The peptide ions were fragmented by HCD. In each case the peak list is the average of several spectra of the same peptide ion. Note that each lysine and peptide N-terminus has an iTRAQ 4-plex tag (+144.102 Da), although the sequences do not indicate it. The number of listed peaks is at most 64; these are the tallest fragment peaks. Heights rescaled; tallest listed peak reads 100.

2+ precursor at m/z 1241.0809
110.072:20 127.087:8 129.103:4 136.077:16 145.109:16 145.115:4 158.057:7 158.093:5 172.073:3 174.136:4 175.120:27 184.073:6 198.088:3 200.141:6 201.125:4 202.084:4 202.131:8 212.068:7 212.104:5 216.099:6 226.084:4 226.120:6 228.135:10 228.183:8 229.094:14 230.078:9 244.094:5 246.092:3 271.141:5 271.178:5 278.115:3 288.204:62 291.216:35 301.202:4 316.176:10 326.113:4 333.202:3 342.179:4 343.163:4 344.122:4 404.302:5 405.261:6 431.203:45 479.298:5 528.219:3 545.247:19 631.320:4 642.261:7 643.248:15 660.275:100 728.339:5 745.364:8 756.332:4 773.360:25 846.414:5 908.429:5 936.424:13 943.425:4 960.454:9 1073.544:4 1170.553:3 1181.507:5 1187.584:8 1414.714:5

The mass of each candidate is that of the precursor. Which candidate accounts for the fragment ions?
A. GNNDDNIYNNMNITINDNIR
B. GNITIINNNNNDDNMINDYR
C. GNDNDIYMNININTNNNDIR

GNDNDIYMNININTNNNDIR, candidate C. Match counts for b and y ions: 7 for A, 3 for B and 17 for C.

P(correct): 0.99
Interpreted peaks: 136.077 is Y immonium; 145.109 is tag ion; 158.093 is y1-NH3; 174.136 is a1; 175.120 is y1; 198.088 is int. NT-H2O; 200.141 is int. NI-CO; 202.084 is int. ND-CO; 202.131 is b1; 216.099 is int. NT; 228.135 is int. NI; 229.094 is int. NN; 230.078 is int. ND; 246.092 is int. MN; 271.178 is y2-NH3; 288.204 is y2; 316.176 is b2; 342.179 is int. NIN; 343.163 is int. NDI; 344.122 is int. NDN; 431.203 is b3; 528.219 is b4-NH3; 545.247 is b4; 631.320 is y5; 642.261 is b5-H2O; 643.248 is b5-NH3; 660.275 is b5; 728.339 is y6-NH3; 745.364 is y6; 756.332 is b6-NH3; 773.360 is b6; 846.414 is y7; 908.429 is a7; 936.424 is b7; 943.425 is y8-NH3; 960.454 is y8; 1073.544 is y9; 1170.553 is y10-NH3; 1181.507 is b9; 1187.584 is y10; 1414.714 is y12